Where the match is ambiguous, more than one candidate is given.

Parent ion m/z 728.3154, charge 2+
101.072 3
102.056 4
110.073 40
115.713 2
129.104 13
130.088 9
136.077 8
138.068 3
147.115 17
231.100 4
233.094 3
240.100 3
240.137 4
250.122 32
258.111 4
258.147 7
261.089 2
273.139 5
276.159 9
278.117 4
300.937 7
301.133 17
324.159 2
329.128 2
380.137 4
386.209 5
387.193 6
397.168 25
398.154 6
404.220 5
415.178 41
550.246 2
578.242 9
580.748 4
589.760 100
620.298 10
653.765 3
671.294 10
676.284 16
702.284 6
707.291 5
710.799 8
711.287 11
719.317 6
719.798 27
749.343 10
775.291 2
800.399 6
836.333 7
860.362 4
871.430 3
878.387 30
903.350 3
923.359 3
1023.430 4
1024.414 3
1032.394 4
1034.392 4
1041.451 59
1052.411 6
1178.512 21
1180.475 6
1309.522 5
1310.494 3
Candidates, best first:
  NYHYEESEQEK (confidence 99%)
Mods: none
Elemental formula: C62H86N16O25
Monoisotopic mass: 1454.5950 Da
Mass error: +14.6 ppm
Share of listed intensity explained: 84%
Bond coverage: 10 of 10
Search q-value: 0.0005
Precursor neutral mass: 1454.616 Da
Cleavage: one end was not made by the enzyme
Identified fragments: [(101.072, "immonium Q"), (102.056, "immonium E"), (110.073, "immonium H"), (129.104, "y1-H2O"), (130.088, "y1-NH3"), (136.077, "immonium Y"), (147.115, "y1"), (240.100, "internal-EQ-H2O"), (250.122, "a2"), (258.111, "internal-EQ"), (258.147, "y2-H2O"), (261.089, "b2-NH3"), (273.139, "internal-YH-CO"), (276.159, "y2"), (278.117, "b2"), (301.133, "internal-YH"), (386.209, "y3-H2O"), (387.193, "y3-NH3"), (397.168, "b3-H2O"), (398.154, "b3-NH3"), (404.220, "y3"), (415.178, "b3"), (550.246, "a4"), (578.242, "b4"), (589.760, "y9^2+"), (620.298, "y5"), (671.294, "y10^2+"), (707.291, "b5"), (719.798, "parent-NH3^2+"), (749.343, "y6"), (836.333, "b6"), (878.387, "y7"), (923.359, "b7"), (1024.414, "a8"), (1034.392, "b8-H2O"), (1041.451, "y8"), (1052.411, "b8"), (1178.512, "y9"), (1180.475, "b9"), (1309.522, "b10")]

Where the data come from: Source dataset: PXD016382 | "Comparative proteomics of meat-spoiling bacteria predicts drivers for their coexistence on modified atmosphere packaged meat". Sample details: material: bacterial cells; medium: meat simulation medium; time: exponential growth phase. Enzyme used for proteolysis: trypsin. Spectra were acquired by HCD fragmentation; the instrument was Q Exactive HF-X.